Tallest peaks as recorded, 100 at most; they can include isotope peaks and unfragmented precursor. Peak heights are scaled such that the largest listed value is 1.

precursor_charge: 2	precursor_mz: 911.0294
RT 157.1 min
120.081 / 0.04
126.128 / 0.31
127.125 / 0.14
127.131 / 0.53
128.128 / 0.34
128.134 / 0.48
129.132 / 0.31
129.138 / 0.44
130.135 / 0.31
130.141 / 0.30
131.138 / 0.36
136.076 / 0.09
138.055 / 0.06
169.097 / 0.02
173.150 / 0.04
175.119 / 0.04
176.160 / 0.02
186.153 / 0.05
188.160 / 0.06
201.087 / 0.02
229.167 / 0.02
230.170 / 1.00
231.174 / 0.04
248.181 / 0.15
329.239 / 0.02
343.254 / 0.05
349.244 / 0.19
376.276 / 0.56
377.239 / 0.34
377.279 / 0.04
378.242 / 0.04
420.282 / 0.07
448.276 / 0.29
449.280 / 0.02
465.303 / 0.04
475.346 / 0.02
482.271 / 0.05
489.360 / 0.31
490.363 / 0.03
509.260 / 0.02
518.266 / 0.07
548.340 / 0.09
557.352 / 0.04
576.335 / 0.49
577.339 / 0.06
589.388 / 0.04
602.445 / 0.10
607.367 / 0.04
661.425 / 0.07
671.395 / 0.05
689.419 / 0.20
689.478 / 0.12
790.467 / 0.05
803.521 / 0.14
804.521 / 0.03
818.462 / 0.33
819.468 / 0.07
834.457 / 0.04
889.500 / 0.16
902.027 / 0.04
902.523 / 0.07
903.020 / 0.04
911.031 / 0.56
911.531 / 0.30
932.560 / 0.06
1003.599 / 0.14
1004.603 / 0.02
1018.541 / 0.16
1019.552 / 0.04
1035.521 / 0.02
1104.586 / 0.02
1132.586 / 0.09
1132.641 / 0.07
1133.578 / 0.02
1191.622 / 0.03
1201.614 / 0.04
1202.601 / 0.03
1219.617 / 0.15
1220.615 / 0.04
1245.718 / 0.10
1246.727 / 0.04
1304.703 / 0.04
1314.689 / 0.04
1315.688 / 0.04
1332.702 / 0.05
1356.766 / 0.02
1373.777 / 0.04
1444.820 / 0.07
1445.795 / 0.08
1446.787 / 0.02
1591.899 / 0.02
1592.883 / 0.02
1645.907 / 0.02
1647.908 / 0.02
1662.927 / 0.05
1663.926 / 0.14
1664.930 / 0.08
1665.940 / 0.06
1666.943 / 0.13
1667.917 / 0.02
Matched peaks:
376.276,y1
489.360,y2
602.445,y3
689.478,y4
803.521,y5
932.560,y6
1003.599,y7
1132.641,y8
1245.718,y9
1373.777,y10
1444.820,y11
377.239,b1
448.276,b2
576.335,b3
689.419,b4
818.462,b5
889.500,b6
1018.541,b7
1132.586,b8
1219.617,b9
1332.702,b10
1445.795,b11
1356.766,y10-NH3
1201.614,b9-H2O
1202.601,b9-NH3
1314.689,b10-H2O
349.244,a1
420.282,a2
548.340,a3
661.425,a4
790.467,a5
1104.586,a8
1191.622,a9
1304.703,a10
902.027,precursor-H2O++
902.523,precursor-NH3++
911.031,precursor++
201.087,int(EA)
120.081,immonium F
230.170,cleaved tag
126.128,reporter ion
127.125,reporter ion
127.131,reporter ion
128.128,reporter ion
128.134,reporter ion
129.132,reporter ion
129.138,reporter ion
130.135,reporter ion
130.141,reporter ion
131.138,reporter ion
231.174,cleaved tag iso1
377.279,y1 iso1
378.242,b1 iso1
449.280,b2 iso1
490.363,y2 iso1
577.339,b3 iso1
804.521,y5 iso1
819.468,b5 iso1
903.020,precursor-NH3++ iso1
911.531,precursor++ iso1
1004.603,y7 iso1
1019.552,b7 iso1
1220.615,b9 iso1
1246.727,y9 iso1
1315.688,b10-H2O iso1
1446.787,b11 iso1
Proposed peptide: [TMT6plex]-FAQLEAENSILK[TMT6plex] (confidence 0.99)
Modified residues: a TMT 6/10/11-plex tag on the N-terminus and a TMT 6/10/11-plex tag on K12
Molecular formula: C77[13C]8H139N17[15N]2O24
Mass error: -0.4 ppm
Intensity explained: 87%
Bonds covered: 11 of 11
Protein: A-kinase anchor protein 9 (AKAP9, Q99996)
Location: 770-781
Measured neutral mass: 1820.044 Da

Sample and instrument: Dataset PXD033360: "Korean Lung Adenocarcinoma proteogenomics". Biological source: Homo sapiens. Experimental condition: material: lung tissue; clinical group: never-smoker lung adenocarcinoma without EGFR or ALK alteration; extract: tryptic peptides, high-pH reversed-phase fraction, global proteome; fraction: 2. Digestion protease: trypsin. Instrument and fragmentation method: Q Exactive, HCD.